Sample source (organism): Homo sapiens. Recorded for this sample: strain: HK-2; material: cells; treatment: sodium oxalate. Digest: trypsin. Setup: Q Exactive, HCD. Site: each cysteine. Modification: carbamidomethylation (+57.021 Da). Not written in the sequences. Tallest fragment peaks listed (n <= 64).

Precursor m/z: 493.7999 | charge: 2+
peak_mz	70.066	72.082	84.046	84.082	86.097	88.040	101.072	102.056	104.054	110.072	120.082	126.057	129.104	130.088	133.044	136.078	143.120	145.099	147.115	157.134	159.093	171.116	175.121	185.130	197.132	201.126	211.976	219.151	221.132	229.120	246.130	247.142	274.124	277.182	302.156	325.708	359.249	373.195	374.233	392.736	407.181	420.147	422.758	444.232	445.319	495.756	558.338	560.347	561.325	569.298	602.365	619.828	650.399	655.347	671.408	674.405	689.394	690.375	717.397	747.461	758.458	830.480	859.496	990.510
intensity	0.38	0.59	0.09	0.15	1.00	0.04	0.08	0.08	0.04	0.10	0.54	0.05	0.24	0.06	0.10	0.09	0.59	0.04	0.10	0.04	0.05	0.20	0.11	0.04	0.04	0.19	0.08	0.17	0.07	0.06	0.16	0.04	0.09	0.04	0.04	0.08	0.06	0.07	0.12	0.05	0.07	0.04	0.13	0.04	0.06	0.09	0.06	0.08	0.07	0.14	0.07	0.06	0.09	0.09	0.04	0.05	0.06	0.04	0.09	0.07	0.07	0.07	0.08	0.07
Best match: KPSLSWLR
ID confidence: less likely
Neutral mass: 985.585 Da
Annotation: [(175.121, "y1"), (561.325, "y4"), (674.405, "y5"), (70.066, "imm(P)"), (84.082, "imm(K-NH3)"), (86.097, "imm(L/I)"), (159.093, "imm(W)")]